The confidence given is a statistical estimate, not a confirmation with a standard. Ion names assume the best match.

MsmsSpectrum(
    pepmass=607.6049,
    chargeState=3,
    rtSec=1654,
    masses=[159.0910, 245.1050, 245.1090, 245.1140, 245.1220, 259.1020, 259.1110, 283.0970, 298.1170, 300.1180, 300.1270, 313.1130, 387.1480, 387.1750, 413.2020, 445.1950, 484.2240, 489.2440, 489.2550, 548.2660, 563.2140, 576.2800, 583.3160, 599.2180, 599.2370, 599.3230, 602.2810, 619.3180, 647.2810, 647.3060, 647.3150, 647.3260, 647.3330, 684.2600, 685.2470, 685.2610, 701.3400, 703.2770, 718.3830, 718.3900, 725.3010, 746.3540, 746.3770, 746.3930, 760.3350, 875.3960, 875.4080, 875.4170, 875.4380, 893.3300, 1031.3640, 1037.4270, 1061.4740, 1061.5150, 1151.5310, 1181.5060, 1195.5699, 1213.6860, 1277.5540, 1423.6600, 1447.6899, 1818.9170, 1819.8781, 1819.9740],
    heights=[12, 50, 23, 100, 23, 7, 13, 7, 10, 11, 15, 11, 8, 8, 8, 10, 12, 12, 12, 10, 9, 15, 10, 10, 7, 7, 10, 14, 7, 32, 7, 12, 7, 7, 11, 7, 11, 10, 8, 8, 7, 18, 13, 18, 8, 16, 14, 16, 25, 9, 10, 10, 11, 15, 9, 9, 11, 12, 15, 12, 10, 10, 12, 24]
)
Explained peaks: 159.0910 = immonium W, 245.1140 = y2, 259.1020 = internal SNG, 300.1180 = internal PSD, 413.2020 = internal PSDI, 647.3060 = b6, 718.3830 = a7, 746.3770 = b7, 875.4170 = b8, 1277.5540 = b11
Sequences that fit:
#1 YPSDIAVEWESNGQPE, probability 0.90
Elemental formula: C80H113N19O30
Calculated monoisotopic mass: 1819.7901 Da
Error: +1.5 ppm
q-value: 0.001
Order not shown by the fragments: Y1-A6, W9-S11, N12-Q14, P15-E16

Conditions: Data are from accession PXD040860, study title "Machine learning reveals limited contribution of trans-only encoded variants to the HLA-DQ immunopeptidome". Sampled organism(s): Homo sapiens. Sample details: run type: fraction series; strain: IHW09031; material: HLA-homozygous B lymphoblastoid cells; medium: RPMI with 15% fetal bovine serum and sodium pyruvate; extract: HLA-DQ-bound peptides (SPVL3 antibody affinity eluate); fraction: RP-HPLC fraction 22. The spectra come from peptides that were not subjected to protease digestion. Recorded on TripleTOF 5600.